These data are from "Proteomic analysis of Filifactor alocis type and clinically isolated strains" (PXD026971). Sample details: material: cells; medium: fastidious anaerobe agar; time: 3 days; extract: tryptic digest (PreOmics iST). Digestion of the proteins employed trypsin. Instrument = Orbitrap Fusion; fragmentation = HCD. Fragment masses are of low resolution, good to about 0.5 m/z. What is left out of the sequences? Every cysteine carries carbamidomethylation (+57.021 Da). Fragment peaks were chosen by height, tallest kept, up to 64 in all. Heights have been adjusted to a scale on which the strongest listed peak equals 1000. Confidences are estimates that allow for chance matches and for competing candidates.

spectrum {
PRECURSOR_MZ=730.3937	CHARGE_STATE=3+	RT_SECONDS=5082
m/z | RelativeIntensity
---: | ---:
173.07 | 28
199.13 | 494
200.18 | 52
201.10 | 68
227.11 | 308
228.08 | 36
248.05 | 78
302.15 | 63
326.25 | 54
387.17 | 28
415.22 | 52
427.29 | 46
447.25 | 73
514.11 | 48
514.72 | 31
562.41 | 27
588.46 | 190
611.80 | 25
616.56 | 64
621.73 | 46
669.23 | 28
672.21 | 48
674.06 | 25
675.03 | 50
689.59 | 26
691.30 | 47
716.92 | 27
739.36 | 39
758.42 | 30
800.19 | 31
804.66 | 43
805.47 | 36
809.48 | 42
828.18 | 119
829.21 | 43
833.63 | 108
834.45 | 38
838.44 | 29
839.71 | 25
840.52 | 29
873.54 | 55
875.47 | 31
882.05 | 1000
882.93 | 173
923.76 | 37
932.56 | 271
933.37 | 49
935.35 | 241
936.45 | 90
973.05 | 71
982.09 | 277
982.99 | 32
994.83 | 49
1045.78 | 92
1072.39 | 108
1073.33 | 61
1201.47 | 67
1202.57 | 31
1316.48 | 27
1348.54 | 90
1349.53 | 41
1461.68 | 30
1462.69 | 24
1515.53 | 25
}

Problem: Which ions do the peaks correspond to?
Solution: y2 248.05 | y4 447.25 | y6 739.36 | y7 838.44 | y8 935.35 | y9 1072.39 | y10 1201.47 | y11 1348.54 | y12 1461.68 | y14(2+) 833.63 | y15(2+) 882.05 | y15(3+) 588.46 | y16(2+) 932.56 | y17(2+) 982.09 | b2 227.11 | b3 326.25 | b4 427.29 | a2 199.13 | y8+i 936.45 | y9+i 1073.33 | y10+i 1202.57 | y11+i 1349.53 | y12+i 1462.69

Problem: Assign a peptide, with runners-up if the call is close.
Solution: LIVTPGFLFEHPVYEAQTK - 0.99

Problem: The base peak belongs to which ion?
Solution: The peak at m/z 882.05 comes from y15(2+), that is, the last 15 residues (PGFLFEHPVYEAQTK), charge 2+.

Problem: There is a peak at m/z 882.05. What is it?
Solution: At m/z 882.05 the ion is y15(2+), which denotes the last 15 residues (PGFLFEHPVYEAQTK), charge 2+.